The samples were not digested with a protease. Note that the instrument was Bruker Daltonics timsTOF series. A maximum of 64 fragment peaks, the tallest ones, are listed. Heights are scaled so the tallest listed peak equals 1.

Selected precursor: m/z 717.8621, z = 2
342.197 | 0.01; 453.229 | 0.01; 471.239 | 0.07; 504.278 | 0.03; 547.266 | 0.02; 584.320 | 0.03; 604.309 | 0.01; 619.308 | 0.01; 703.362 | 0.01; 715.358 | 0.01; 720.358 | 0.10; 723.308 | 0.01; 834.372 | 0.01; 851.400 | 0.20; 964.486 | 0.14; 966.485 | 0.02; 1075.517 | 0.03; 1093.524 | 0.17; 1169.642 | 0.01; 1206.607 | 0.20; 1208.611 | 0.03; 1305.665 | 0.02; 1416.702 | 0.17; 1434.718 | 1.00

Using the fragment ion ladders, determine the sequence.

The precursor ion (m/z 717.8621, charge 2+) has a neutral mass of 1433.710 Da.

The y-ion series, read from the C-terminus, with a start of 19.018 (water plus a proton):
y? 504.278: +485.260 = a gap, left open
y? 619.308: +115.030 = D
y? 720.358: +101.050 = T
y? 851.400: +131.042 = M
y? 964.486: +113.086 = L/I
y? 1093.524: +129.038 = E
y? 1206.607: +113.083 = L/I
y? 1305.665: +99.058 = V
From the final y ion to the whole peptide (MH+): 129.05 = E

Take a proton (1.007) as the start and read the b series from the N-terminus:
b? 342.197: +341.190 = a gap, left open
b? 471.239: +129.042 = E
b? 584.320: +113.081 = L/I
b? 715.358: +131.038 = M

Reading, N- to C-terminus: EVLELMTD[485.260 Da] (unresolved stretches are given as masses). L stands for leucine or isoleucine, which have the same mass.

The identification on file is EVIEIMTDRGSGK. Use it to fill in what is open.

Gap 485.260 -> RGSGK (485.271)
Peptide mass: 1433.718 Da (calculated).

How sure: 0.99
Peak identities: 342.197 [b3], 453.229 [b4-H2O], 471.239 [b4], 504.278 [y5], 547.266 [y10(2+)], 584.320 [b5], 619.308 [y6], 715.358 [b6], 720.358 [y7], 834.372 [y8-NH3], 851.400 [y8], 964.486 [y9], 1075.517 [y10-H2O], 1093.524 [y10], 1206.607 [y11], 1305.665 [y12], 1434.718 [parent]